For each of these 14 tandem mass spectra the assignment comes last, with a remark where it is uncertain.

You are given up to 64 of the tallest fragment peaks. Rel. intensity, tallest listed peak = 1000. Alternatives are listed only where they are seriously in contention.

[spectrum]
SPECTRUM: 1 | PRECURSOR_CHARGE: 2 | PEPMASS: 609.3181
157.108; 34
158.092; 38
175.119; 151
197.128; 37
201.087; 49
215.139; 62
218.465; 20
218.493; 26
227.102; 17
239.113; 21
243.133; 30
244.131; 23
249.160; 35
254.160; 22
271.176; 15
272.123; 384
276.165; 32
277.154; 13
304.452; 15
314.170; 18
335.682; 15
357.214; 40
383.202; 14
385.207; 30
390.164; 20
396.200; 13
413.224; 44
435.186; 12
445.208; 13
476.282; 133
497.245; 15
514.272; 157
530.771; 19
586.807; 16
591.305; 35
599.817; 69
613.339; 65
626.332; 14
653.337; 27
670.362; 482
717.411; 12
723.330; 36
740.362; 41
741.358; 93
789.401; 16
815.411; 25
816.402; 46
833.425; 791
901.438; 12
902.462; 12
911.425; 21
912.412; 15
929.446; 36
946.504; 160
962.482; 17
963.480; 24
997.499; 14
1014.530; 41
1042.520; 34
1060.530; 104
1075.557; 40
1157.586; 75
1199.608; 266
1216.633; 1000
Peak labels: y1-H2O at 157.11, y1-NH3 at 158.09, y1 at 175.12, internal-AE at 201.09, internal-EI-CO at 215.14, internal-TH at 239.11, internal-EI at 243.13, a3 at 244.13, internal-IY-CO at 249.16, b3 at 272.12, y2 at 276.17, internal-IY at 277.15, internal-AEI at 314.17, y6 2+ at 335.68, a4 at 357.21, b4 at 385.21, y3-NH3 at 396.20, y3 at 413.22, y4-NH3 at 497.25, y4 at 514.27, y5 at 613.34, y6-NH3 at 653.34, y6 at 670.36, y7-H2O at 815.41, y7-NH3 at 816.40, y7 at 833.43, y8 at 946.50, y9 at 1075.56
Potential peptides:
  AAEIYGVTHTR: 99%
Precursor mass error: +1.3 ppm | Protein: Pre-mRNA-splicing factor SYF1 (XAB2, Q9HCS7)

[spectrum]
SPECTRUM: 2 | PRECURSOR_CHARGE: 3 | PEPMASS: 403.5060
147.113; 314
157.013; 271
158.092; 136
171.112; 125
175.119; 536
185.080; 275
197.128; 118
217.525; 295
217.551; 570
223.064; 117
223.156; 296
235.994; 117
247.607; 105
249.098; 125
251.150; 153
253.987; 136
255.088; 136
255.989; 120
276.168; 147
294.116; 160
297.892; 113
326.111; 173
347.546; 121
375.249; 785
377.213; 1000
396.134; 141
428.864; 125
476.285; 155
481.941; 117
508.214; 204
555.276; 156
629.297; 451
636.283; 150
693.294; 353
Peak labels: y1-NH3 at 158.09, y1 at 175.12, b2-H2O at 249.10, y2 at 276.17, y3 at 377.21, b3-H2O at 396.13, y4 at 476.29
Potential peptides:
  EHM[+15.9949]M[+15.9949]DGVTTR: 90%
Precursor mass error: +0.0 ppm | Protein: Protein kinase C alpha type (PRKCA, P17252)

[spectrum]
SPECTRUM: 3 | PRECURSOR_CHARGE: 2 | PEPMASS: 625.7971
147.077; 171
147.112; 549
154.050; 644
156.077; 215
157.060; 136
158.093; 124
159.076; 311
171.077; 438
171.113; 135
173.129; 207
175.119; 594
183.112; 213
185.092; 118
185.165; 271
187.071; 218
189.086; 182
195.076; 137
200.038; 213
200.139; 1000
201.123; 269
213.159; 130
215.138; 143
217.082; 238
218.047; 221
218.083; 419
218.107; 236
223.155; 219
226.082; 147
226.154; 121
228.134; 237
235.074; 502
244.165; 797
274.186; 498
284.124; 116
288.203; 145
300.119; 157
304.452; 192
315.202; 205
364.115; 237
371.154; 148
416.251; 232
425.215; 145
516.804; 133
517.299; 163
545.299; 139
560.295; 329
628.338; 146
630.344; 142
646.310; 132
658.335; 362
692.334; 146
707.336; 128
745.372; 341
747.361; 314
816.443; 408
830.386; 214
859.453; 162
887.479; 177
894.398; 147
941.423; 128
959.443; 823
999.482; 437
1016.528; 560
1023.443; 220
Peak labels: y1 at 147.11, b2-CH4SO at 171.08, y2-H2O at 226.15, b2 at 235.07, y2 at 244.17, b3-CH4SO at 300.12, y3 at 315.20, b3 at 364.12, b4-CH4SO at 371.15, y4 at 416.25, y6 at 630.34, y8 at 816.44, y9 at 887.48, y10 at 1016.53
Potential peptides:
  SM[+15.9949]EASVDVTAPK: 99%
Precursor mass error: -5.1 ppm | Protein: Protein AHNAK2 (AHNAK2, Q8IVF2)

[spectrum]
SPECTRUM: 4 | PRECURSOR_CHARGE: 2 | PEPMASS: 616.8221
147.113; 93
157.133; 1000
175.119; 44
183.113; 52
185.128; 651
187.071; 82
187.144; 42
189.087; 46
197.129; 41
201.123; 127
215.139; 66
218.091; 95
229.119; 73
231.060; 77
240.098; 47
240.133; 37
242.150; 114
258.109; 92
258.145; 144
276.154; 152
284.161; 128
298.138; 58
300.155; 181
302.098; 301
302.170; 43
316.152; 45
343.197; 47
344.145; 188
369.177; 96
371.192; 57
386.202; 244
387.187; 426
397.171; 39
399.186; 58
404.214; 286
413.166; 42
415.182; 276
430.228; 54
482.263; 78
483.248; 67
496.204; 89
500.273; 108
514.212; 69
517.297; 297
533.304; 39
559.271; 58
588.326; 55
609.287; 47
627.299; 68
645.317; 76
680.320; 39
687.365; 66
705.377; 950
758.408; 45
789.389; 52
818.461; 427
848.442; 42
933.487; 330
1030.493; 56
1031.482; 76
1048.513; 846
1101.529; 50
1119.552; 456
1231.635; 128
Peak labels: y1 at 147.11, a2 at 157.13, internal-LS-H2O at 183.11, b2 at 185.13, internal-AD at 187.07, internal-TL-CO at 187.14, internal-ST at 189.09, internal-TL-H2O at 197.13, internal-LS at 201.12, internal-TL at 215.14, internal-DL at 229.12, internal-DD at 231.06, internal-QE-H2O at 240.10, internal-LQ at 242.15, internal-QE at 258.11, y2-H2O at 258.15, y2 at 276.15, internal-LST-H2O at 284.16, internal-DLS-H2O at 298.14, b3 at 300.16, internal-ADD at 302.10, internal-LST at 302.17, internal-DLS at 316.15, internal-TLQ at 343.20, internal-DDL at 344.15, internal-LQE at 371.19, y3-H2O at 386.20, y3-NH3 at 387.19, b4-H2O at 397.17, y3 at 404.21, b4 at 415.18, internal-STLQ at 430.23, y4-NH3 at 500.27, y4 at 517.30, y6-H2O at 687.37, y6 at 705.38, y7 at 818.46, y8 at 933.49, y9-NH3 at 1031.48, y9 at 1048.51, y10 at 1119.55
Potential peptides:
  LADDLSTLQEK: 99%
Precursor mass error: +0.0 ppm | Protein: Nuclear mitotic apparatus protein 1 (NUMA1, Q14980)

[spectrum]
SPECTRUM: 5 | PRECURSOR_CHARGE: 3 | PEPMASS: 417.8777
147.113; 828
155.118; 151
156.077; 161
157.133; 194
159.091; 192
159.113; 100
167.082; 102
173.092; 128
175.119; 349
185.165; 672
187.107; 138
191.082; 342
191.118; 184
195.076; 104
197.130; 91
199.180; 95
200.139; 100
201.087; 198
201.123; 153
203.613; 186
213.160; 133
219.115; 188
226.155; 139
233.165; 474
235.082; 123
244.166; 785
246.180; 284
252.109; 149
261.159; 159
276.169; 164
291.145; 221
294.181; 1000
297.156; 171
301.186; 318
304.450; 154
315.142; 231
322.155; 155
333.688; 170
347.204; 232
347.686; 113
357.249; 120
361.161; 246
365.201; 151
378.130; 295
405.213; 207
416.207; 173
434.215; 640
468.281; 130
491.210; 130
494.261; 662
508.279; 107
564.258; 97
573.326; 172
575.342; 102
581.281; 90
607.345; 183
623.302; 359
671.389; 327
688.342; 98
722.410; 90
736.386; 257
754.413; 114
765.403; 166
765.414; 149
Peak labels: y1 at 147.11, a2 at 219.12, y2-H2O at 276.17, y2 at 294.18, b3-CH4SO at 297.16, y3-H2O at 405.21, b4-CH4SO at 434.22, y4 at 494.26, b5-CH4SO at 581.28, y5 at 607.35, y6 at 754.41, b7-CH4SO at 765.40
Potential peptides:
  M[+15.9949]VNHFIAEFK: 98%
Precursor mass error: -0.4 ppm | Protein: Heat shock cognate 71 kDa protein (HSPA8, P11142)

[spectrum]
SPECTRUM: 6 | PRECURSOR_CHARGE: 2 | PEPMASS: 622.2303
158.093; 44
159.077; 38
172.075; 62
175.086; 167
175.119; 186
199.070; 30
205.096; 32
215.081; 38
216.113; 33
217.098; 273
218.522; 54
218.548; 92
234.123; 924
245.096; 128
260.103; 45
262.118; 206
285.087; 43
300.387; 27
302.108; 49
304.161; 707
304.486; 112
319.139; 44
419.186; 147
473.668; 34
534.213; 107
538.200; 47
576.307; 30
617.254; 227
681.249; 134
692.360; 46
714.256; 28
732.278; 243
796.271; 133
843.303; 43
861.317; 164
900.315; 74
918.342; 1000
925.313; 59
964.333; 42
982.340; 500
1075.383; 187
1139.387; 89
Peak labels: y1-NH3 at 158.09, y1 at 175.12, internal-FG at 205.10, a2 at 234.12, b2 at 262.12, b3-NH3 at 302.11, y2 at 304.16, b3 at 319.14, y3 at 419.19, y4 at 534.21, y5-CH4SO at 617.25, y5 at 681.25, y6-CH4SO at 732.28, y6 at 796.27, y7-CH4SO at 861.32, y8-CH4SO at 918.34, y7 at 925.31, y8-H2O at 964.33, y8 at 982.34
Potential peptides:
  NFGEDM[+15.9949]DDER: 99%
Precursor mass error: +0.1 ppm

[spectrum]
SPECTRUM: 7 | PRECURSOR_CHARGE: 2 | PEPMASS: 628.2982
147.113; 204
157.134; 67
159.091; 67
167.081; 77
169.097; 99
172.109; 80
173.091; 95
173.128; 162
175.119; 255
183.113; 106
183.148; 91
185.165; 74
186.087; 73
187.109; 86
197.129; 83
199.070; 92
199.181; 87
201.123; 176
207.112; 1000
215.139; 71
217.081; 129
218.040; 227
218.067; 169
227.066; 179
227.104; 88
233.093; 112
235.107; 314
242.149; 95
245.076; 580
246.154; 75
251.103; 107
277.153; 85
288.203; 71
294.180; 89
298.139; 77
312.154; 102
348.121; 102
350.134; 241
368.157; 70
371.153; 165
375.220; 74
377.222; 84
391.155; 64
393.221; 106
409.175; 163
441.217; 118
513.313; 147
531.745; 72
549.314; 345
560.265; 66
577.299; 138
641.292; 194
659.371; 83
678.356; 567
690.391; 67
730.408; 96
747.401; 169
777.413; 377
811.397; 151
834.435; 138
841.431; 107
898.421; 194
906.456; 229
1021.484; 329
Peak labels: y1 at 147.11, a2 at 217.08, b2-H2O at 227.07, b2 at 245.08, y2-NH3 at 277.15, y2 at 294.18, y3 at 441.22, y5-CH4SO at 577.30, y5 at 641.29, y7-CH4SO at 747.40, y7 at 811.40, y8-CH4SO at 834.44, y8 at 898.42
Potential peptides:
  EDLSGIAEM[+15.9949]FK: 99%
Precursor mass error: +1.3 ppm | Protein: Proliferation marker protein Ki-67 (MKI67, P46013)

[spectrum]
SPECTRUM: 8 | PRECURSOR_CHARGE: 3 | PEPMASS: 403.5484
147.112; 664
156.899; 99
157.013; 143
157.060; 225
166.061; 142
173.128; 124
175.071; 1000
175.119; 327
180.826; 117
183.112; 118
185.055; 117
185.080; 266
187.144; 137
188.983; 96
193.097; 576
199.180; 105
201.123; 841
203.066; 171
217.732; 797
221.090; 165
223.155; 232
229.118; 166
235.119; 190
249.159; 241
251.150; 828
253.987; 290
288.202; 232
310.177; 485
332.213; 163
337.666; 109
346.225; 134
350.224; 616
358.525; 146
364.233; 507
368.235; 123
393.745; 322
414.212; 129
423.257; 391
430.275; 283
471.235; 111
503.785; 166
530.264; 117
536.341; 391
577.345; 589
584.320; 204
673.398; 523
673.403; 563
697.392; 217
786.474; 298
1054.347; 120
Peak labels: y1 at 147.11, a2 at 175.07, b2-H2O at 185.06, b2 at 203.07, y2 at 310.18, internal-LHL at 364.23, y6 2+ at 393.75, internal-YLH at 414.21, y3 at 423.26, internal-GYLH at 471.24, y8 2+ at 503.79, y4 at 536.34, y5 at 673.40, y6 at 786.47
Potential peptides:
  DSGYLHLLYK: 99%
Precursor mass error: -0.3 ppm | Protein: Nuclear pore complex protein Nup214 (NUP214, P35658)

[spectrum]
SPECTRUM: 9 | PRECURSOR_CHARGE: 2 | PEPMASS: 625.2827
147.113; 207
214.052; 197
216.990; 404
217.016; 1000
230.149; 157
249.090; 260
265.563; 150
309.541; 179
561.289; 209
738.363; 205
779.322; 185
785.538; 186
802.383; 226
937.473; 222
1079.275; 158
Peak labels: y1 at 147.11, y2-CH4SO at 230.15, b2 at 249.09, y6 at 802.38, y8-CH4SO at 937.47
Potential peptides:
  TM[+15.9949]AQHEELM[+15.9949]K: 90%
Precursor mass error: +2.4 ppm | Protein: Nucleoprotein TPR (TPR, P12270)

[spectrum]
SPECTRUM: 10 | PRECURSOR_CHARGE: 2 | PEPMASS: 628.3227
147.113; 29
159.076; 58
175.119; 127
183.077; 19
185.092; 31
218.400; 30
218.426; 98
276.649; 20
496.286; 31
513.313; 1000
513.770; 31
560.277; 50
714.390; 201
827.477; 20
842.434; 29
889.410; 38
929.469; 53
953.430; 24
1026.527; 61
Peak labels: b2 at 159.08, y1 at 175.12, y9 2+ at 513.77, y7 at 842.43, y8 at 929.47, y9 at 1026.53
Potential peptides:
  ASAPSLDDPARR: 90%
Precursor mass error: -0.6 ppm | Protein: Phospholipid phosphatase-related protein type 3 (PLPPR3, Q6T4P5)

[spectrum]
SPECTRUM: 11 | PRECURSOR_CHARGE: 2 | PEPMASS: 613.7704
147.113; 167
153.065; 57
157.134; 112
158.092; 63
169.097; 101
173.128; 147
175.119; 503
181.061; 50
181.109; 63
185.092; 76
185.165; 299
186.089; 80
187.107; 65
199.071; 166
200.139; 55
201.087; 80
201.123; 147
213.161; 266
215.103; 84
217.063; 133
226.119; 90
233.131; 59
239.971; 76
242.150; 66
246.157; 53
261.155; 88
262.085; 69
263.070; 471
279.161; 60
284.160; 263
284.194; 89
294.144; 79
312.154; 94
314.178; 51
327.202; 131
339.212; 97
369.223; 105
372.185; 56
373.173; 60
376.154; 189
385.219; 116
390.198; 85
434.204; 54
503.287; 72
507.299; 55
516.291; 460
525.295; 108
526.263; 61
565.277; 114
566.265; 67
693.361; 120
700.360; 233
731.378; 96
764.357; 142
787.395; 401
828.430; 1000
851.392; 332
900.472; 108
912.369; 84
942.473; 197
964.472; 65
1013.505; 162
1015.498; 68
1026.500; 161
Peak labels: y1 at 147.11, b2-CH4SO at 199.07, b2 at 263.07, b3-CH4SO at 312.15, y3-H2O at 372.19, y3-NH3 at 373.17, b3 at 376.15, y3 at 390.20, y4 at 503.29, y7-CH4SO at 700.36, y7 at 764.36, y8-CH4SO at 787.40, y8 at 851.39, y9 at 964.47
Potential peptides:
  M[+15.9949]DLSGGM[+15.9949]LQDK: 99%
Precursor mass error: -4.6 ppm | Protein: Trinucleotide repeat-containing gene 6A protein (TNRC6A, Q8NDV7)

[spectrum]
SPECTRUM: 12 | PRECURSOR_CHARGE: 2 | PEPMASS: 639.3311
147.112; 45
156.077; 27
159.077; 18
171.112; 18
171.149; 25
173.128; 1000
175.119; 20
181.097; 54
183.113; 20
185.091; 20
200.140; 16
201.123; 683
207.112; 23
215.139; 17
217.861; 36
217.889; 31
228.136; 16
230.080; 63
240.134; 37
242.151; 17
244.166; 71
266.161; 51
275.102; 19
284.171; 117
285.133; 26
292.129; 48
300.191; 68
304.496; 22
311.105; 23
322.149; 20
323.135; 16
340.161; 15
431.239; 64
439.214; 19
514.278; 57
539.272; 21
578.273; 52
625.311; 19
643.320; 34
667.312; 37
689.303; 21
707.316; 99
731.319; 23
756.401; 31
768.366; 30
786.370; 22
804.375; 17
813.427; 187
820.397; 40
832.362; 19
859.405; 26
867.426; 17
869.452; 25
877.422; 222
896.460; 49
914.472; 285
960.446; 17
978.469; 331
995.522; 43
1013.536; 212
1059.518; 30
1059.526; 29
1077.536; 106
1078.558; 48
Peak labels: y1 at 147.11, internal-TG at 159.08, internal-GI at 171.11, a2 at 173.13, b2-H2O at 183.11, b2 at 201.12, y2-H2O at 266.16, y2 at 284.17, internal-FH at 285.13, b3 at 300.19, y3 at 431.24, y7 2+ at 439.21, y4-CH4SO at 514.28, y9 2+ at 539.27, y4 at 578.27, y5-CH4SO at 643.32, y5-H2O at 689.30, y5 at 707.32, y6-CH4SO at 756.40, y7-CH4SO at 813.43, y6 at 820.40, y7-H2O at 859.41, y7 at 877.42, y8-CH4SO at 914.47, y8 at 978.47, y9-CH4SO at 1013.54, y9-H2O at 1059.53, y9 at 1077.54
Potential peptides:
  TVVTGIEM[+15.9949]FHK: 99%
Precursor mass error: -0.7 ppm | Protein: Elongation factor Tu, mitochondrial (TUFM, P49411)

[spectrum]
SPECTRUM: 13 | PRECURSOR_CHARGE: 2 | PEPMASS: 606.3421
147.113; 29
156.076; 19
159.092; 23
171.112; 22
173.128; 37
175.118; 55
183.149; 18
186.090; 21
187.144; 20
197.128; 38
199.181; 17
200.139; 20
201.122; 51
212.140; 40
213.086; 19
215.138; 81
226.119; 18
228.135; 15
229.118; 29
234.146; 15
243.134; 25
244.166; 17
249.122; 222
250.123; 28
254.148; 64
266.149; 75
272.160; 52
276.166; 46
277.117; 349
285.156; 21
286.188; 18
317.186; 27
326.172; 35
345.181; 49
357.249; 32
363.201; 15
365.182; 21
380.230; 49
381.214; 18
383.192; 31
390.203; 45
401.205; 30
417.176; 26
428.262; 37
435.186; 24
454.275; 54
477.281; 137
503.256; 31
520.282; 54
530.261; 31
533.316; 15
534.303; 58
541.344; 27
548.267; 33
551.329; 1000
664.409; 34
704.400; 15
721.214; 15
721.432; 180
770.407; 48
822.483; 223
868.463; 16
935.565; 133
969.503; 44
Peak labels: no assignments
Potential peptides: unidentified

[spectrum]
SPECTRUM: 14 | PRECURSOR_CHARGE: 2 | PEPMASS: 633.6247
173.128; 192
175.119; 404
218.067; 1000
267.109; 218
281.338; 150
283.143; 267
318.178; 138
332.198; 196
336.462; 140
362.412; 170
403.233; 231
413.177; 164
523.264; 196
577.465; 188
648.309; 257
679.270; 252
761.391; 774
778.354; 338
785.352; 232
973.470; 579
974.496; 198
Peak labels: no assignments
Potential peptides: no confident match

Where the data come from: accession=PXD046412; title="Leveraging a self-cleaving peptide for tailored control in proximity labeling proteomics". Sample origin: Homo sapiens. Proteolytic enzyme: trypsin. Analysis was carried out on Q Exactive HF. Note that fragments of known charge are reported as if singly charged.